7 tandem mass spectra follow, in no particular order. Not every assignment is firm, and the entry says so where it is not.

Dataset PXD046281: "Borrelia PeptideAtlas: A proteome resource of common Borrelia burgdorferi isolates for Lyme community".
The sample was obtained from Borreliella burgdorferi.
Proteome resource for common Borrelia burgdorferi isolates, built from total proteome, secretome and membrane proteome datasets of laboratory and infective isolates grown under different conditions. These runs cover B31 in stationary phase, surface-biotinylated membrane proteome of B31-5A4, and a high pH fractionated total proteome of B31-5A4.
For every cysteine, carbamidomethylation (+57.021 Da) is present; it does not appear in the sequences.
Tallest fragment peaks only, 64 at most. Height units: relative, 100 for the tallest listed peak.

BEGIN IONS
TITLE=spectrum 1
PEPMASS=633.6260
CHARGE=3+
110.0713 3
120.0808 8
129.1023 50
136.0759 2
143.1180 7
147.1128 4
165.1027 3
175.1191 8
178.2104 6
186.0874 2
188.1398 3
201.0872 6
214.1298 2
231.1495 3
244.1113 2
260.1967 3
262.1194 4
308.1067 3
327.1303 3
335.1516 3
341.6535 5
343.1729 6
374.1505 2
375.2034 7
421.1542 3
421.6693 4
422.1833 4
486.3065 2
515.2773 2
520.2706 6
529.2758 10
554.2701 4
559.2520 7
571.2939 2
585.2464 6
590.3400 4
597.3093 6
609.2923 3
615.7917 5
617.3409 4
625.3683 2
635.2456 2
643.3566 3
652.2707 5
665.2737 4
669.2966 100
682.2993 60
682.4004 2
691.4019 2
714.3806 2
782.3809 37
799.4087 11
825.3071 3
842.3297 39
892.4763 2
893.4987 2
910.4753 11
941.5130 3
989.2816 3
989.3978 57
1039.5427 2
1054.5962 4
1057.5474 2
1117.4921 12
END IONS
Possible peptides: unidentified

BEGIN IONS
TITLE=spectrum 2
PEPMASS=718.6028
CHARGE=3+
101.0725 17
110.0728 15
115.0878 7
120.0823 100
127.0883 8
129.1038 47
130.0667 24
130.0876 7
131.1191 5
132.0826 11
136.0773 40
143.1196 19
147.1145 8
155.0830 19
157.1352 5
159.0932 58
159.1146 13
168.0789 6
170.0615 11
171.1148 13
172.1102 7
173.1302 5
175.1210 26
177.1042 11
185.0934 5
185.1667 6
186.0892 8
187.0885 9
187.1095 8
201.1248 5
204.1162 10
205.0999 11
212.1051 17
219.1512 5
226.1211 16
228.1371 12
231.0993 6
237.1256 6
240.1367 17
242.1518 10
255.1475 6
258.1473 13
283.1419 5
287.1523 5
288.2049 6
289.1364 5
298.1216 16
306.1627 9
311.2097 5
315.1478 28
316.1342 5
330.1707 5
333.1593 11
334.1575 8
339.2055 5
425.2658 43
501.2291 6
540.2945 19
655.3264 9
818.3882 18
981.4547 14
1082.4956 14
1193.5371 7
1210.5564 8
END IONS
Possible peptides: no confident match

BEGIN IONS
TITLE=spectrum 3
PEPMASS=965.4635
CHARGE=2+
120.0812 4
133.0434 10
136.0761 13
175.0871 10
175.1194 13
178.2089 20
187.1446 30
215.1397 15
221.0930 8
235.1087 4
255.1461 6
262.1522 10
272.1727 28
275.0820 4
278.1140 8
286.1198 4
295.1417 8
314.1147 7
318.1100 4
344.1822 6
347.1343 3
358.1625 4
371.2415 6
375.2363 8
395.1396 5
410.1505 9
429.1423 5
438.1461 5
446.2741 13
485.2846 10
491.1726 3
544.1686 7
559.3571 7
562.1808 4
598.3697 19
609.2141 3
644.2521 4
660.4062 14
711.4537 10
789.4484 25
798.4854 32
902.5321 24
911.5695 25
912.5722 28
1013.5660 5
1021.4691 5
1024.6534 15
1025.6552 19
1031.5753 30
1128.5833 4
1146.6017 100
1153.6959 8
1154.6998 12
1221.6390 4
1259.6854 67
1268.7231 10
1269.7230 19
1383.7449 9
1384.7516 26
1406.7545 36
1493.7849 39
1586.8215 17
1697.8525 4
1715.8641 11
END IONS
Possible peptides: no confident match

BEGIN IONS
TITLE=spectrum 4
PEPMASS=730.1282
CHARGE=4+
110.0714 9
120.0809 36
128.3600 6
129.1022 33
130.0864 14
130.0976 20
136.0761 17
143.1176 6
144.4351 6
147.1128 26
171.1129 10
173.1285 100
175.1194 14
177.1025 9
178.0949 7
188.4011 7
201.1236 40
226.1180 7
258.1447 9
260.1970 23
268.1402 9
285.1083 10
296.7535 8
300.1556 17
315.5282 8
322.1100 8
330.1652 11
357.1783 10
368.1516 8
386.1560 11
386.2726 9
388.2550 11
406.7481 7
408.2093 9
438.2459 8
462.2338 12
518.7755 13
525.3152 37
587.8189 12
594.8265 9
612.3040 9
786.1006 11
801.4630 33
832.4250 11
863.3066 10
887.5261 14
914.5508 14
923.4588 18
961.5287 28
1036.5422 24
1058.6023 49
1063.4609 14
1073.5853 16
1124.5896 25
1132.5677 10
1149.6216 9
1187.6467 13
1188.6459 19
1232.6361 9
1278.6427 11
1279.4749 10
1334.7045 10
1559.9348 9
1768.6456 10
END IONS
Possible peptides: no reliable match

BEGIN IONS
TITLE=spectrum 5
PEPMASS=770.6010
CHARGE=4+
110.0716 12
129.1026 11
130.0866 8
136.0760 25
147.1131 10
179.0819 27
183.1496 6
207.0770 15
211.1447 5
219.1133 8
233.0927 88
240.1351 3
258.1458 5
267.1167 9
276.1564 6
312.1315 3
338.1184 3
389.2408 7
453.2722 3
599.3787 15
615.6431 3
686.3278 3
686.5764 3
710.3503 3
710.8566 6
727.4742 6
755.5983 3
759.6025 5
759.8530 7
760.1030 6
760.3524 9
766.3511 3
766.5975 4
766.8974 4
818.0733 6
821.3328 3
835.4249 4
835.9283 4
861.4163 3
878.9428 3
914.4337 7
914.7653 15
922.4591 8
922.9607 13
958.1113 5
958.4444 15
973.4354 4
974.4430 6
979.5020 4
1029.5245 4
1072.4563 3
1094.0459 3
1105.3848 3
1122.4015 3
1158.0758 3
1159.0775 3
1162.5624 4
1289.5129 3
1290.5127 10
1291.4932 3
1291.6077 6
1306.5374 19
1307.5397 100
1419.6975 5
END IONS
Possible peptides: unidentified

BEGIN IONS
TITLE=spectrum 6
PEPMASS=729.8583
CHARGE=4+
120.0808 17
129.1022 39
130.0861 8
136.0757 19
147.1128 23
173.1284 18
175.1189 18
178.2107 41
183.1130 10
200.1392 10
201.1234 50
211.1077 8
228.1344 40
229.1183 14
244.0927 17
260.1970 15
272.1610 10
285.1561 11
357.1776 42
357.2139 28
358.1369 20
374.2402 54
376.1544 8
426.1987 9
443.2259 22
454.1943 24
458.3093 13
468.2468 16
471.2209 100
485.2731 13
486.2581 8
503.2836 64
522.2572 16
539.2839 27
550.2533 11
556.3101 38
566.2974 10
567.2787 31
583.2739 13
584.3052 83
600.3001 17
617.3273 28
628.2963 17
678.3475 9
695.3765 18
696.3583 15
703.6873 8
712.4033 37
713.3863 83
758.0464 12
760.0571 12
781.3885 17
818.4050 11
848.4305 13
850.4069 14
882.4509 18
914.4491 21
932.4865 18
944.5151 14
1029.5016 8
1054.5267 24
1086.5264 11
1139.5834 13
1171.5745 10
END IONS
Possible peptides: unassigned

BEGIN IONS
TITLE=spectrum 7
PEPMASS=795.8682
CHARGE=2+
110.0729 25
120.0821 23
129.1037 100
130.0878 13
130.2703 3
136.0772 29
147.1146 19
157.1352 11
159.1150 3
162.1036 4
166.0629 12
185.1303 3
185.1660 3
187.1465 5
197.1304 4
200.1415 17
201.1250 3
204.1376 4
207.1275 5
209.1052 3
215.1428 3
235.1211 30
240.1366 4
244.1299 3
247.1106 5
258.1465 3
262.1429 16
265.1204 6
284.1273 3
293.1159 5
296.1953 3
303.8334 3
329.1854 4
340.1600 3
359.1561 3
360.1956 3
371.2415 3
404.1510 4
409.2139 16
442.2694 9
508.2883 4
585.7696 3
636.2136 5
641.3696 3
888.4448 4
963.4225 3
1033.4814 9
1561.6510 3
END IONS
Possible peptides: no peptide assigned